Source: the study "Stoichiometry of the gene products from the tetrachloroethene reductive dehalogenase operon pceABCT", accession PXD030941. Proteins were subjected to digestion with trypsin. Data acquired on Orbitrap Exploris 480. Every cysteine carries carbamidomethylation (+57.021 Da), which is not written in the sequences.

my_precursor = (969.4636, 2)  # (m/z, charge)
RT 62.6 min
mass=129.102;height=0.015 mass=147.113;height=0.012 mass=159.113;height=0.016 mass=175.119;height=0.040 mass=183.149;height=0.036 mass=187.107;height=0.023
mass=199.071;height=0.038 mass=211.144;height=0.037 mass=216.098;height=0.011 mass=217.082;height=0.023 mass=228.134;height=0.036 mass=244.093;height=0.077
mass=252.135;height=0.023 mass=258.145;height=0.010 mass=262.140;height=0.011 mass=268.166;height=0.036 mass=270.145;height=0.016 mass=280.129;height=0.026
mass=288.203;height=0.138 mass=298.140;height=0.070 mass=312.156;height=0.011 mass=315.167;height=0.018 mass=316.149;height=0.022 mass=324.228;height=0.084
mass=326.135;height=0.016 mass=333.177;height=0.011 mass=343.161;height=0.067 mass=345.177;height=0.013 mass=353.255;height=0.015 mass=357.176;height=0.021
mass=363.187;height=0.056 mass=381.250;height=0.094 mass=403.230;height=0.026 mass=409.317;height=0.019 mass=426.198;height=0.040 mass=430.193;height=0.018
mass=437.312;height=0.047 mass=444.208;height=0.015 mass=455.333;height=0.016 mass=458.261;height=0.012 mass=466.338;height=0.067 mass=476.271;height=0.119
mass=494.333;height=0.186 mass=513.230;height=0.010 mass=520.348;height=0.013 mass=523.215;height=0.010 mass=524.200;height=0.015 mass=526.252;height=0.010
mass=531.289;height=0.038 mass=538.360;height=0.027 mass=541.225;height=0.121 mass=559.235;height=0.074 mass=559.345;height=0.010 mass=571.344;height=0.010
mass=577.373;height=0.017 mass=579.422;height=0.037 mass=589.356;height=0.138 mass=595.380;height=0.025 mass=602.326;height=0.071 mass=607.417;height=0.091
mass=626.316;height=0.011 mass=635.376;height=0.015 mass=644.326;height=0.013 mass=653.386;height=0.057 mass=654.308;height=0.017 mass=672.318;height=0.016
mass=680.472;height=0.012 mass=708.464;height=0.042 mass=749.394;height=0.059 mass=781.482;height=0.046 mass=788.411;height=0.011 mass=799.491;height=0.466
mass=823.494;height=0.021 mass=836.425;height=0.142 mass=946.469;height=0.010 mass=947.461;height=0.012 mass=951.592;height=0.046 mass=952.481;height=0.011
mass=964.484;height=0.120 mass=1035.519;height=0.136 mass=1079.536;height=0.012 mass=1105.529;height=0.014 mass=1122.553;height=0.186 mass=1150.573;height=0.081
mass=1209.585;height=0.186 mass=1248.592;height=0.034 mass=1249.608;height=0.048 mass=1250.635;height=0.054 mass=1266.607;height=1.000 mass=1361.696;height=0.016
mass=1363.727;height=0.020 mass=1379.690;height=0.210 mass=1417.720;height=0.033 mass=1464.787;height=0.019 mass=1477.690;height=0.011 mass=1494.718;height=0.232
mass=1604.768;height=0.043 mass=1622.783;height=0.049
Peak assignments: 159.113 [int. SV-CO], 175.119 [y1+], 187.107 [int. SV], 199.071 [b2-H2O+], 216.098 [int. QS], 217.082 [b2+], 228.134 [int. VQ], 244.093 [int. QD], 258.145 [int. IGS], 288.203 [y2+], 298.140 [b3-H2O+], 315.167 [int. SVQ], 316.149 [b3+], 343.161 [int. VQD], 345.177 [int. IGSS], 357.176 [int. QDI], 403.230 [y3+], 426.198 [b4-H2O+], 430.193 [int. SVQD], 444.208 [b4+], 531.289 [y4+], 541.225 [b5-H2O+], 559.235 [b5+], 602.326 [y5+], 644.326 [a6+], 654.308 [b6-H2O+], 672.318 [b6+], 749.394 [y6+], 836.425 [y7+], 946.469 [y8-H2O+], 947.461 [y8-NH3+], 964.484 [y8+], 1035.519 [y9+], 1105.529 [y10-NH3+], 1122.553 [y10+], 1209.585 [y11+], 1248.592 [y12-H2O+], 1266.607 [y12+], 1379.690 [y13+], 1477.690 [y14-NH3+], 1494.718 [y14+], 1604.768 [y15-H2O+], 1622.783 [y15+]
Top hit: ESVQDIGSSAQSFAQDLR [very strong, 99%]
Mods: none
Chemical formula: C80H128N24O32
Precursor mass error: -0.0 ppm
Bond coverage: 16 of 17
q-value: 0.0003
Stretches of unproven order: E1-S2